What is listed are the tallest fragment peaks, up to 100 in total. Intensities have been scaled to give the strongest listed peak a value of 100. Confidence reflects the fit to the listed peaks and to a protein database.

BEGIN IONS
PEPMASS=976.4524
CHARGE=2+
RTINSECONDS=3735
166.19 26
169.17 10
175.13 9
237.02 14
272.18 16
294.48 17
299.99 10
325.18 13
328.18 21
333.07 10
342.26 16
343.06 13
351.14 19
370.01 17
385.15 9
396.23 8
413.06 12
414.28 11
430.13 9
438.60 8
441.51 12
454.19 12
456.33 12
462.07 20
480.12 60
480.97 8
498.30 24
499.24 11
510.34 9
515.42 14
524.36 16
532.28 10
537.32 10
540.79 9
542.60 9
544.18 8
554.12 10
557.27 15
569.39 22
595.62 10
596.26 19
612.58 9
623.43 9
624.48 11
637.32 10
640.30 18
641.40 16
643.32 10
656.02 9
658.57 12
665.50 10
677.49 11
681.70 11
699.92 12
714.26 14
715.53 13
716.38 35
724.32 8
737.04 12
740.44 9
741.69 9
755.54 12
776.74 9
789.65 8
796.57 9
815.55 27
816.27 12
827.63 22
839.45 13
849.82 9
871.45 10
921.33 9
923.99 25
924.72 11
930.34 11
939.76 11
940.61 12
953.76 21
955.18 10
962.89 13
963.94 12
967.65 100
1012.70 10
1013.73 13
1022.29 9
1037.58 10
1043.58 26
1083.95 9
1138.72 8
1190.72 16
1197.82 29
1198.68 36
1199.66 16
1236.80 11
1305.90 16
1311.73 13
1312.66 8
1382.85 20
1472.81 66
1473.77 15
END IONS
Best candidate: (fo)-HAGGEPANFLDVGGGASPDR
Estimated confidence: 90%
Alternatives: none in contention
Modifications: formylation on the N-terminus; Monoisotopic mass: 1950.8820 Da; Mass error: +4.2 ppm; Precursor neutral mass: 1950.890 Da
Fragment assignments: prec-H2O++ at 967.65, y15 at 1472.81, b5 at 480.12, y8 at 716.38, y9 at 815.55, y11 at 1043.58, b1 at 166.19, b4 at 351.14, y12 at 1190.72, y2-H2O at 272.18, y15 isotope at 1473.77, b2 at 237.02, y15++ at 737.04, y4-H2O at 456.33, y10 at 930.34, b12 at 1236.80, b4-H2O at 333.07, y1 at 175.13, b5 isotope at 480.97

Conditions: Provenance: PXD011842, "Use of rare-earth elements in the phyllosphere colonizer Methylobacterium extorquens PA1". Organism: Methylorubrum extorquens PA1. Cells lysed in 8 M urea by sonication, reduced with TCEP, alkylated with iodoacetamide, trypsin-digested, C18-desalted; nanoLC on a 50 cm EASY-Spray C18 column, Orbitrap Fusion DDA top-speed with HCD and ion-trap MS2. Experimental condition: strain: PA1; material: bacterial cells. Digestion: trypsin. For these measurements the instrument was Orbitrap Fusion and fragmentation was done by HCD. Low-resolution MS/MS; allow 0.5 m/z on fragment masses.